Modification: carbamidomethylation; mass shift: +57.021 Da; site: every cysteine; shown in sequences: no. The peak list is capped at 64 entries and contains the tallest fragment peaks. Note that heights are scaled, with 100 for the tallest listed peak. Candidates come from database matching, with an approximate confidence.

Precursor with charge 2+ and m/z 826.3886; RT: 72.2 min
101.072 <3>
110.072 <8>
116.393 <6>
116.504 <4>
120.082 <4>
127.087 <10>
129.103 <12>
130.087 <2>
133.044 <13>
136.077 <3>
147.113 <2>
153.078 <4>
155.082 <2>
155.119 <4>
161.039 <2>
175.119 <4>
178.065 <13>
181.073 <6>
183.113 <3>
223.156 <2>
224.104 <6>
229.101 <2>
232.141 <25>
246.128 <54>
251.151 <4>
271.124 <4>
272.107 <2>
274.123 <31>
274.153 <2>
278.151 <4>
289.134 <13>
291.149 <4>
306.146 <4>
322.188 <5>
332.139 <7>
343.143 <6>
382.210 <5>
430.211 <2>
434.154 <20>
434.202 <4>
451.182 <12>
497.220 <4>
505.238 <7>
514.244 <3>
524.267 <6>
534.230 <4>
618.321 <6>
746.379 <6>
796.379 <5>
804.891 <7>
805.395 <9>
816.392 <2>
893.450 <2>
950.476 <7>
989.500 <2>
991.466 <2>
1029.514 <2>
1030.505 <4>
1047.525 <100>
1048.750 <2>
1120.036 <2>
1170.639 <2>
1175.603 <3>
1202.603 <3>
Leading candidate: CICK[+43.0058]PGFQLASDGR (90%)
Molecular formula: C68H110N22O22S2 | Backbone bonds with an ion: 11 of 13 | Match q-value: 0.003 | Protein match: Fibrillin-1 (FBN1, P35555) | Organism: Homo sapiens
Matched peaks: 1047.525 y10, 246.128 a2, 274.123 b2, 232.141 y2, 434.154 b3, 133.044 a1, 127.087 internal-PG-CO, 950.476 y9, 505.238 y5, 332.139 internal-CK[+43.0058], 524.267 y10^2, 746.379 y7, 618.321 y6, 1030.505 y10-NH3, 434.202 y4, 120.082 imm F, 175.119 y1, 101.072 imm Q, 155.082 internal-PG, 1029.514 y10-H2O, 430.211 internal-PGFQ, 893.450 y8

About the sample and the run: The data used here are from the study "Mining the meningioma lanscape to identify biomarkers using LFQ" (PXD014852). Organism: Homo sapiens. Conditions of this sample: material: brain tumor tissue; clinical group: meningioma. Protein digestion was performed with trypsin. Data were collected with HCD fragmentation on Q Exactive.